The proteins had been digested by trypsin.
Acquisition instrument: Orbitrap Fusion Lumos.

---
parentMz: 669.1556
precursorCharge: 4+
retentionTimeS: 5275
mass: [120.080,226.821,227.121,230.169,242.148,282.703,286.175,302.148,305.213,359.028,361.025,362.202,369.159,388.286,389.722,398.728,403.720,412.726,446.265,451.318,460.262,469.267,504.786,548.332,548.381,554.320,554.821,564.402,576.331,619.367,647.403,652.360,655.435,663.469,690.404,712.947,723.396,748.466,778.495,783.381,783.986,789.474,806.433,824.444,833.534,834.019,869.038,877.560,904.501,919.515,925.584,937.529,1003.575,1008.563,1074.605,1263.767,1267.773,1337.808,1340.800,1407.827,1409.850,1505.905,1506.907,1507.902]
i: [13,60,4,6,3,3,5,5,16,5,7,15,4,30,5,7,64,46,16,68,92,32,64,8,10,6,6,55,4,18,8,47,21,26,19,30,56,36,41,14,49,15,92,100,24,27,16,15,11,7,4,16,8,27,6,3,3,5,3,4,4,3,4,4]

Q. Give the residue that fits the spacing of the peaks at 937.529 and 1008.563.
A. The two peaks differ by 71.034; this matches alanine (A), residue mass 71.037.

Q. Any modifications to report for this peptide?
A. The answer is yes: a TMTpro tag on the N-terminus, a TMTpro tag on K12 and a TMTpro tag on K17.

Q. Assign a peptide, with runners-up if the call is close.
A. (+304.21)-EAFATIAVAADK(+304.21)VDVLK(+304.21) (confidence 99%)

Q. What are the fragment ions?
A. 120.080 imm(F), 242.148 internal AVA, 282.703 y2++, 286.175 internal ATI, 305.213 tag ion, 451.318 y1, 548.332 internal DK(+304.21), 564.402 y2, 619.367 internal ADK(+304.21), 647.403 internal DK(+304.21)V, 652.360 b3, 655.435 y6++, 663.469 y3, 690.404 internal AADK(+304.21), 712.947 y7++, 723.396 b4, 748.466 y8++, 778.495 y4, 783.986 y9++, 806.433 b5-H2O, 824.444 b5, 869.038 y11++, 877.560 y5, 919.515 b6-H2O, 925.584 y12++, 937.529 b6, 1008.563 b7

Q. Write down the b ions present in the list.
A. b3, b4, b5, b6 and b7.

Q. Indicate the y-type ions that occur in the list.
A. y1, y2, y3, y4, y5, y6, y7, y8, y9, y11 and y12.